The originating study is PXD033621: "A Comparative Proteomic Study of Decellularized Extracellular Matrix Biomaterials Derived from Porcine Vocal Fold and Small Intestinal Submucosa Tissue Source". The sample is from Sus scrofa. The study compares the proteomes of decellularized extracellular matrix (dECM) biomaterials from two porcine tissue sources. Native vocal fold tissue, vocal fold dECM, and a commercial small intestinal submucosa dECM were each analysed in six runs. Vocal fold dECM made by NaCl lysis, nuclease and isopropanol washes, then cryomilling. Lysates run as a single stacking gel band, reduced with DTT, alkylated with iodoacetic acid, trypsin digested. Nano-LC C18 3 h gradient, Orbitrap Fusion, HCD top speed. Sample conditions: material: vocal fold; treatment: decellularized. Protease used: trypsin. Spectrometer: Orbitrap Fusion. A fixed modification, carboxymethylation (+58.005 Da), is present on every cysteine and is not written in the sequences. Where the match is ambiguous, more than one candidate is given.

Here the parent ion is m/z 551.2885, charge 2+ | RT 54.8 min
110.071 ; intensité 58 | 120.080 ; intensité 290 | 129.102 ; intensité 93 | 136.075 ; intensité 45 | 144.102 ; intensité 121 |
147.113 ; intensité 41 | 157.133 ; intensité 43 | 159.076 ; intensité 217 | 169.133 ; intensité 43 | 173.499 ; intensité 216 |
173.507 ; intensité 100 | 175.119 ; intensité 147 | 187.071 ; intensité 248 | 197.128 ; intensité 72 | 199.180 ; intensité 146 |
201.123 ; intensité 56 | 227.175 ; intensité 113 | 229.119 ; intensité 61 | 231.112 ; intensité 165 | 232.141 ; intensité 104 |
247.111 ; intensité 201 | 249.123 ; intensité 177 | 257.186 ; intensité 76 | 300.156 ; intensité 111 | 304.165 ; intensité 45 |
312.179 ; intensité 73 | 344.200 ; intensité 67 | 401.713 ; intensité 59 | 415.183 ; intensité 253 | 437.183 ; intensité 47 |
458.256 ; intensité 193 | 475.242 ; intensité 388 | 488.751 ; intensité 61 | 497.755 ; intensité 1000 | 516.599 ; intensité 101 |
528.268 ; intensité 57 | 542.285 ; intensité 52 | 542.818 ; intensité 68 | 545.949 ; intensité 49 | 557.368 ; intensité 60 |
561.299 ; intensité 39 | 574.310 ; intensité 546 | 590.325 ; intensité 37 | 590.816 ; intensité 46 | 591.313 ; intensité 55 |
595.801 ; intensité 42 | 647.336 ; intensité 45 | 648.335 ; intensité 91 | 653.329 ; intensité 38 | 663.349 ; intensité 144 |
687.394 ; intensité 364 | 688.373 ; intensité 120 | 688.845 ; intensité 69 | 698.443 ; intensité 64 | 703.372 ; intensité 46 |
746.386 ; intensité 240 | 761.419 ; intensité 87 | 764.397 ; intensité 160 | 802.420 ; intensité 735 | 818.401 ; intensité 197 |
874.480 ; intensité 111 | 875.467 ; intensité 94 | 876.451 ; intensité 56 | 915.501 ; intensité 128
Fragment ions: 175.12 is y1 +R, 312.18 is y2 +H, 475.24 is y3 +Y, 574.31 is y4 +V, 687.39 is y5 +I, 344.20 is y5(2+), 802.42 is y6 +D, 401.71 is y6(2+), 915.50 is y7 +L, 458.26 is y7(2+), 187.07 is b2 +DA, 300.16 is b3 +L, 415.18 is b4 +D, 528.27 is b5 +I, 159.08 is a2, 542.29 is precursor-H2O(2+), 201.12 is LD-CO internal, 229.12 is LD internal, 110.07 is H immonium, 136.08 is Y immonium
Peptide: DALDIVYHR
Estimated probability: 99%
Other contenders: nothing close
Mods: none; Chemical formula: C49H76N14O15; Monoisotopic mass: 1100.5615 Da; Mass error: +0.9 ppm; Explained intensity: 43%; Backbone bonds with an ion: 7 of 8